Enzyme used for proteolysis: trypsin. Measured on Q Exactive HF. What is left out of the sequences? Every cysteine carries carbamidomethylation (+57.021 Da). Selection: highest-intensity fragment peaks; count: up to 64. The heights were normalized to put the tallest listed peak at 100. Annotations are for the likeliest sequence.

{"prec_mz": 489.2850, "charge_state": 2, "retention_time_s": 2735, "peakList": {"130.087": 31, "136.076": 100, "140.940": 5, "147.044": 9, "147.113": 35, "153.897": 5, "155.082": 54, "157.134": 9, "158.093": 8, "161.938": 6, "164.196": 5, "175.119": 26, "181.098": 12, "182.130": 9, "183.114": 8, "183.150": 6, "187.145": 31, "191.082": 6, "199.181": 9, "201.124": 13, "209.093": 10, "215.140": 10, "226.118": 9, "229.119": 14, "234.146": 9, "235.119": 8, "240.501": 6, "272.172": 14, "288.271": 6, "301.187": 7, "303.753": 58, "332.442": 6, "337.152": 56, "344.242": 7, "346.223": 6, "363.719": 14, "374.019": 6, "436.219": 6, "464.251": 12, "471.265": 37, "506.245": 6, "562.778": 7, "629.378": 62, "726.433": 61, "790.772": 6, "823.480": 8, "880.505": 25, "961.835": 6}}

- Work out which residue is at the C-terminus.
  Arginine (R).

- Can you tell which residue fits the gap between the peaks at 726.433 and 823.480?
  A difference of 97.047 is observed; it matches proline (P), residue mass 97.053.

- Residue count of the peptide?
  Peptide length = 9 residues.

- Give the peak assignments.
  175.12 (y1), 272.17 (y2), 629.38 (y5), 726.43 (y6), 363.72 (y6++), 823.48 (y7), 880.51 (y8), 155.08 (b2), 158.09 (y1-NH3)

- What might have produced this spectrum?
  PGPPPLFPR (0.99)

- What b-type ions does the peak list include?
  b2.

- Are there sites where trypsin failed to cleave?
  No, none.

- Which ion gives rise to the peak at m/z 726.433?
  The peak at m/z 726.433 comes from y6, that is, the last 6 residues (PPLFPR), charge 1+.